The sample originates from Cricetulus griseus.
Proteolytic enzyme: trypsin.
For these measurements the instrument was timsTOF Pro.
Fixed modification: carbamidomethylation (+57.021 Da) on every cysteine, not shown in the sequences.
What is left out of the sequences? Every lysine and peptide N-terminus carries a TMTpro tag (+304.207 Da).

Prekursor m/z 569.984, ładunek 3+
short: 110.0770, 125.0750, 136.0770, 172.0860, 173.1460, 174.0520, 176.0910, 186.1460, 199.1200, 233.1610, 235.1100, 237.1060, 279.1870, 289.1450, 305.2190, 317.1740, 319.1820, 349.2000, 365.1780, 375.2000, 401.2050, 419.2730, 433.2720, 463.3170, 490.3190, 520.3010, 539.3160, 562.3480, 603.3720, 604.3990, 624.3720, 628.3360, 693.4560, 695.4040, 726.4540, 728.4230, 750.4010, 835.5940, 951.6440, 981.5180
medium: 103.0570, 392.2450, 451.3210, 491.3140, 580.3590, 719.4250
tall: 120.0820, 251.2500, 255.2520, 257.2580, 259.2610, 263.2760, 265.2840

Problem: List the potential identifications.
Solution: SVLDFDFEK
Match confidence: confident
Competing matches: n/a

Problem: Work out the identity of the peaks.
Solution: 120.0820: immonium F | 392.2450: b1 | 451.3210: y1 | 463.3170: a2 | 491.3140: b2 | 562.3480: y2-H2O | 580.3590: y2 | 604.3990: b3 | 719.4250: b4 | 981.5180: b6

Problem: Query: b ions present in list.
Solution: b1, b2, b3, b4 and b6.

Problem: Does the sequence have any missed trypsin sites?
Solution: No missed sites.

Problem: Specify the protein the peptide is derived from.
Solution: Ubiquitin carboxyl-terminal hydrolase 39 (Usp39, G3HPY5), residues 113 to 121.